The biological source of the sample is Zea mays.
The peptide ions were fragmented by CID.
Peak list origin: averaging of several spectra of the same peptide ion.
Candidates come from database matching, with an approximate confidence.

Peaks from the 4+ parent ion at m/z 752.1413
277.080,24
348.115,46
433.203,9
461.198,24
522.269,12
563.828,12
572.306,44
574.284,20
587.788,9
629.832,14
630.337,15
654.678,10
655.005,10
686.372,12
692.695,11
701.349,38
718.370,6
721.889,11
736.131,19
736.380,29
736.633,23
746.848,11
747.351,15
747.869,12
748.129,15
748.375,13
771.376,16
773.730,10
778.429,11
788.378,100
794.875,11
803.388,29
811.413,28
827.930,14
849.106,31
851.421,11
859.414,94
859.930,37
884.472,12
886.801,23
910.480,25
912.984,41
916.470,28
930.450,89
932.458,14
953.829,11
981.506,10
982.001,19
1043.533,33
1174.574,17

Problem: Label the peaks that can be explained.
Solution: 572.31: y5; 701.35: y6; 788.38: y7; 859.41: y8; 930.45: y9; 1043.53: y10; 522.27: y10(2+); 1174.57: y11; 587.79: y11(2+); 912.98: y17(2+); 981.51: y18(2+); 654.68: y18(3+); 811.41: y22(3+); 849.11: y23(3+); 886.80: y24(3+); 910.48: y25(3+); 277.08: b2; 348.12: b3; 461.20: b4; 574.28: b5; 746.85: b13(2+); 803.39: b14(2+); 859.93: b15(2+); 916.47: b16(2+); 794.88: b14-NH3(2+); 851.42: b15-NH3(2+); 433.20: a4; 736.13: p-CH4SO(4+); 747.87: p-NH3(4+); 655.01: y18(3+) isotope; 736.38: p-CH4SO(4+) isotope; 736.63: p-CH4SO(4+) 2nd isotope; 747.35: b13(2+) isotope; 748.13: p-NH3(4+) isotope; 748.38: p-NH3(4+) 2nd isotope; 982.00: y18(2+) isotope

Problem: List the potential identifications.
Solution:
#1 M[Oxidation]EALLNQDIHPVDILLMLAASEGDRPK	very high, 99%

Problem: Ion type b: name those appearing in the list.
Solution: b2, b3, b4, b5, b13, b14, b15 and b16.

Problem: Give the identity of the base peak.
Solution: The identity of the m/z 788.378 peak is y7: the last 7 residues (SEGDRPK), charge 1+.

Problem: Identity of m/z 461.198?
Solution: m/z 461.198, ion b4, the first 4 residues (MEAL), charge 1+.

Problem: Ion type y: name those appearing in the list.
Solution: y5, y6, y7, y8, y9, y10, y11, y17, y18, y22, y23, y24 and y25.